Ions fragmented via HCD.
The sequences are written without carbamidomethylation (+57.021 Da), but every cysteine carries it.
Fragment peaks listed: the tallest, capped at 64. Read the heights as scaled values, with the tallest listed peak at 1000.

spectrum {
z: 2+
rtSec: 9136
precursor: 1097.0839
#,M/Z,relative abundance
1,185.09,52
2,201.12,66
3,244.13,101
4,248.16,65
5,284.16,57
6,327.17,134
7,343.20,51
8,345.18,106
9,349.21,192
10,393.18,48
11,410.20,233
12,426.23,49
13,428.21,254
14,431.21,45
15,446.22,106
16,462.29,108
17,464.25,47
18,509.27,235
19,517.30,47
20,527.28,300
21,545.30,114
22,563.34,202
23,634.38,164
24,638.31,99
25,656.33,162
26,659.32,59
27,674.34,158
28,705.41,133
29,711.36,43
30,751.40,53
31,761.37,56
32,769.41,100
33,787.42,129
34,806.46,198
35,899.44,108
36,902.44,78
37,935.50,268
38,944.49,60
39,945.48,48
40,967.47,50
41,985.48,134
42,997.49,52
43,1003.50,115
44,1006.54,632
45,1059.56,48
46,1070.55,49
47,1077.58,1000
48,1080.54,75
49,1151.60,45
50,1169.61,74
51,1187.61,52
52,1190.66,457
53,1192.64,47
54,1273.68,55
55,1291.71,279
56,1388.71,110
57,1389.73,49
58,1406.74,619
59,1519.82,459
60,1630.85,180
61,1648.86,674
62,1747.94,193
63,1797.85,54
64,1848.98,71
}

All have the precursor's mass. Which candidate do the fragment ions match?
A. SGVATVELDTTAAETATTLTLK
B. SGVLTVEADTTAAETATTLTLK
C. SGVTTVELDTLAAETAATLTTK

Candidate C. Matched fragment ions of the b and y series: 1 for A, 1 for B and 26 for C.

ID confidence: 99%
Peak assignments: 201.12 int VT, 244.13 b3, 248.16 y2, 327.17 b4-H2O, 345.18 b4, 349.21 y3, 428.21 b5-H2O, 431.21 int TTVE, 446.22 b5, 462.29 y4, 517.30 a6, 527.28 b6-H2O, 545.30 b6, 563.34 y5, 634.38 y6, 656.33 b7-H2O, 674.34 b7, 705.41 y7, 769.41 b8-H2O, 787.42 b8, 806.46 y8, 902.44 b9, 935.50 y9, 985.48 b10-H2O, 1003.50 b10, 1006.54 y10, 1059.56 y11-H2O, 1077.58 y11, 1169.61 b12-H2O, 1187.61 b12, 1190.66 y12, 1291.71 y13, 1406.74 y14, 1519.82 y15, 1630.85 y16-H2O, 1648.86 y16, 1747.94 y17, 1848.98 y18